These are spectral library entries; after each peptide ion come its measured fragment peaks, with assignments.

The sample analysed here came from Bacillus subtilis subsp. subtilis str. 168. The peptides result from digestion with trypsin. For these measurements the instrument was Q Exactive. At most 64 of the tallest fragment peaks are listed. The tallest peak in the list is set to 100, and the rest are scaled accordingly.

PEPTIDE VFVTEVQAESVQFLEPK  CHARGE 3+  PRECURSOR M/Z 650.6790
101.071 (23) <Q immonium>
102.055 (15) <E immonium>
120.081 (90) <F immonium>
129.066 (5)
129.102 (25) <y(1)-H2O>
130.086 (9) <y(1)-NH3>
136.076 (8)
147.113 (19) <y(1)>
157.134 (13)
159.113 (14)
183.113 (13) <internal-VT-H2O>
187.108 (13) <y(3) 2+>
187.144 (7)
201.088 (12) <internal-AE>
201.123 (11) <internal-VT>
203.103 (5) <internal-TE-CO>
211.108 (6)
219.149 (77) <a(2)>
226.156 (13) <y(2)-H2O>
228.134 (19) <internal-VQ>
231.097 (16) <internal-TE>
243.135 (5) <internal-LE>
244.166 (100) <y(2)>
247.144 (59) <b(2)>
270.110 (8)
276.134 (7) <internal-QF>
298.140 (6)
299.173 (6) <internal-VQA>
312.155 (16) <internal-VTE-H2O>
315.167 (7) <internal-SVQ>
329.145 (6) <internal-QAE>
330.167 (26) <internal-VTE>
346.212 (10) <b(3)>
355.197 (53) <y(3)-H2O>
372.195 (8)
373.209 (17) <y(3)>
429.245 (13) <b(4)-H2O>
456.294 (8)
458.223 (6) <internal-TEVQ>
459.225 (8)
477.234 (10) <internal-FVTE>
486.294 (10) <y(4)>
518.261 (7) <internal-QFLE>
548.307 (7) <a(5)>
557.291 (6)
558.293 (18) <b(5)-H2O>
576.303 (25) <b(5)>
633.358 (25) <y(5)>
675.380 (7)
686.352 (6)
700.359 (6)
704.355 (6)
744.397 (14) <y(6)-NH3>
761.419 (33) <y(6)>
786.405 (8) <b(7)-NH3>
799.429 (5)
803.430 (10) <b(7)>
860.486 (13) <y(7)>
874.466 (7) <b(8)>
927.495 (10)
947.519 (30) <y(8)>
1076.565 (14) <y(9)>
1147.602 (25) <y(10)>
1275.653 (5) <y(11)>
How sure: 0.99